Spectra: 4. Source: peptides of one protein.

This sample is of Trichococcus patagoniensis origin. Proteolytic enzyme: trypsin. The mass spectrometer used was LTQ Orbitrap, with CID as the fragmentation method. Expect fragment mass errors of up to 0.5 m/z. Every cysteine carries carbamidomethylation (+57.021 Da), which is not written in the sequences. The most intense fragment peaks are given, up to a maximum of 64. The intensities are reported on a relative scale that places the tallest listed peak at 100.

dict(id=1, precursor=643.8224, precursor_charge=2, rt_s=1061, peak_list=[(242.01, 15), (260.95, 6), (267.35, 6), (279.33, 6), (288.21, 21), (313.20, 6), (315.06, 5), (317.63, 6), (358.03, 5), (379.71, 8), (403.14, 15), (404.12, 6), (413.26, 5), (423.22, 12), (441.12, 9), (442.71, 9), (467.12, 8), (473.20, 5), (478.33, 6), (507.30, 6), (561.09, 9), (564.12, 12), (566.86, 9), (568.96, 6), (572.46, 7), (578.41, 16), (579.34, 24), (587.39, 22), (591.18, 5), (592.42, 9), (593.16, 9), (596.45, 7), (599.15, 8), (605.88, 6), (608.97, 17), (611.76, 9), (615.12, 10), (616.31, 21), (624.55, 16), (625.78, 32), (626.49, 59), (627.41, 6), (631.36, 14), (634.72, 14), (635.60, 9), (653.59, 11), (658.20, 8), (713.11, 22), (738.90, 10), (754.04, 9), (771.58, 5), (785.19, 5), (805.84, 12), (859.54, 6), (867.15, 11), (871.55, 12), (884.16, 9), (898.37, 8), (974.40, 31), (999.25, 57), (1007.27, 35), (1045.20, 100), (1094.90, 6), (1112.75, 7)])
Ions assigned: 1045.20 (y(9)) | 999.25 (b(9)) | 974.40 (y(8)) | 587.39 (y(10)++) | 616.31 (y(5)) | 288.21 (y(2)) | 242.01 (b(2)) | 403.14 (y(3)) | 634.72 (parent-H2O++) | 884.16 (b(8)) | 599.15 (y(5)-NH3) | 859.54 (y(7)) | 313.20 (b(3)) | 785.19 (b(7))
Rank 1: IQADNENVDIR
Posterior probability: 0.99

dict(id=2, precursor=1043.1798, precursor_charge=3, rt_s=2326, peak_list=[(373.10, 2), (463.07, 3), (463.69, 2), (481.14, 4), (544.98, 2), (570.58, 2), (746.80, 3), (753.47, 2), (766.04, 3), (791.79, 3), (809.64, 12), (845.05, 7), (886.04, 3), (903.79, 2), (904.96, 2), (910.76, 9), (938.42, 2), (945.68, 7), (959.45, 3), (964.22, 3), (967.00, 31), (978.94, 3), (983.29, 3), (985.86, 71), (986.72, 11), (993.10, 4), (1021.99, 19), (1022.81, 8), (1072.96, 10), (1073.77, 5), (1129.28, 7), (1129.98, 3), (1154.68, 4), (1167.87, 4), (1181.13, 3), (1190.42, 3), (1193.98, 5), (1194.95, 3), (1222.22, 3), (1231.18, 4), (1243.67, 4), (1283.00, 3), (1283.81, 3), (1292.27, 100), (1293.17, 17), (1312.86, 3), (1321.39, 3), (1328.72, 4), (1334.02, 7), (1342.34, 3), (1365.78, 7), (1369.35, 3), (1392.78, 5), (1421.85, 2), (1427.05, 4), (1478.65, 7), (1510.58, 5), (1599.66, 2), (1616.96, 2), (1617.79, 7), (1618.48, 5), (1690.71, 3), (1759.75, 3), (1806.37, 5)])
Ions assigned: 1292.27 (y(24)++) | 985.86 (y(28)+++) | 967.00 (y(27)+++) | 809.64 (y(14)++) | 1072.96 (y(20)++) | 910.76 (y(25)+++) | 845.05 (y(15)++) | 1617.79 (y(14)) | 1365.78 (y(25)++) | 1231.18 (b(25)++) | 1243.67 (y(23)++) | 1369.35 (b(27)++) | 1759.75 (y(16)) | 373.10 (y(3)-H2O)
Rank 1: TAGPAM(+15.99)PVEITGLNAAPQAGDHFVVFEDEK
Posterior probability: 0.99

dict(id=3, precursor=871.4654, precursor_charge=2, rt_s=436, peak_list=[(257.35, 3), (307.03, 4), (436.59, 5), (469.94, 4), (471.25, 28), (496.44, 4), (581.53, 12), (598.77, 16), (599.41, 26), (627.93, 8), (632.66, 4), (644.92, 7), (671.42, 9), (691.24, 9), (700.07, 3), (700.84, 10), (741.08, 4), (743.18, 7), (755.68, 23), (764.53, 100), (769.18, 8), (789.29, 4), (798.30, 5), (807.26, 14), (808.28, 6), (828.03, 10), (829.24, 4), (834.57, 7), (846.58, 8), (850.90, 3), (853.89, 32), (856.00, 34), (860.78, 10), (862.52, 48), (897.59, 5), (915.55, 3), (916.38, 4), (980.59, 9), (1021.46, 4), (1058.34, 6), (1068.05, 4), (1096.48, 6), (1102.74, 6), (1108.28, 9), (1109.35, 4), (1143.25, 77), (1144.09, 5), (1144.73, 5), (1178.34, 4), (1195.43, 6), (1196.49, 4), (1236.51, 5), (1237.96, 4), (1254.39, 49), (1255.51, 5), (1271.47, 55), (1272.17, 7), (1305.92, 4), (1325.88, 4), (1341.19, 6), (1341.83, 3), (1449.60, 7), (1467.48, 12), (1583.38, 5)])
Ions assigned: 764.53 (y(14)++) | 1143.25 (b(11)) | 1271.47 (b(12)) | 1254.39 (y(11)) | 862.52 (parent-H2O++) | 471.25 (y(4)) | 599.41 (y(5)) | 755.68 (y(14)-H2O++ or y(14)-NH3++) | 1467.48 (b(14)) | 828.03 (y(7)) | 671.42 (y(12)++) | 627.93 (y(11)++) | 1449.60 (b(14)-H2O) | 1255.51 (y(11) M+1) | 1144.09 (b(11) M+1) | 1236.51 (y(11)-H2O) | 469.94 (b(5)-H2O)
Rank 1: VDSVSPNKSNDKPVQK
Posterior probability: 0.99

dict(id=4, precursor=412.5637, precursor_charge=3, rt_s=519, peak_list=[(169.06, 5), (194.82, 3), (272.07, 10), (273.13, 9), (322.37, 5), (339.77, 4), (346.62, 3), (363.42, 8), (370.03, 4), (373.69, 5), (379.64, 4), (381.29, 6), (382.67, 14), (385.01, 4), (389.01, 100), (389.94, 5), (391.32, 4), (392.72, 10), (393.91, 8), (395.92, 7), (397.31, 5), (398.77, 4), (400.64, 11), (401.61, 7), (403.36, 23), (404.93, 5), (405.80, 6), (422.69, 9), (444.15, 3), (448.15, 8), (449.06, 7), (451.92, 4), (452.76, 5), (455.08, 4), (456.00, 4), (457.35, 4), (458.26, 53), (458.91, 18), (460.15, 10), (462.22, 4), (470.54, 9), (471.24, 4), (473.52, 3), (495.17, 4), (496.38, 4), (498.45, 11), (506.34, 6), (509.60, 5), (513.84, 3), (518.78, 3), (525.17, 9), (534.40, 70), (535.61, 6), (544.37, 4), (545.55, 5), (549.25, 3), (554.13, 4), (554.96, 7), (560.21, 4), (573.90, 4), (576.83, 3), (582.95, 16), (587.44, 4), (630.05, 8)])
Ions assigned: 389.01 (b(8)++ or y(11)+++) | 534.40 (y(10)++) | 582.95 (y(11)++) | 363.42 (y(6)++ or y(3)) | 169.06 (b(2))
Rank 1: APATGIHKPTDK
Posterior probability: 0.98

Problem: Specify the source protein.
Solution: Translation initiation factor IF-2 (infB, A0A2T5IKA0).

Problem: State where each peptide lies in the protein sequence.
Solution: APATGIHKPTDK (80-91), VDSVSPNKSNDKPVQK (151-166), TAGPAMPVEITGLNAAPQAGDHFVVFEDEK (549-578), IQADNENVDIR (686-696).

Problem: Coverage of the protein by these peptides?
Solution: The covered part amounts to 69 of 817 residues (8%).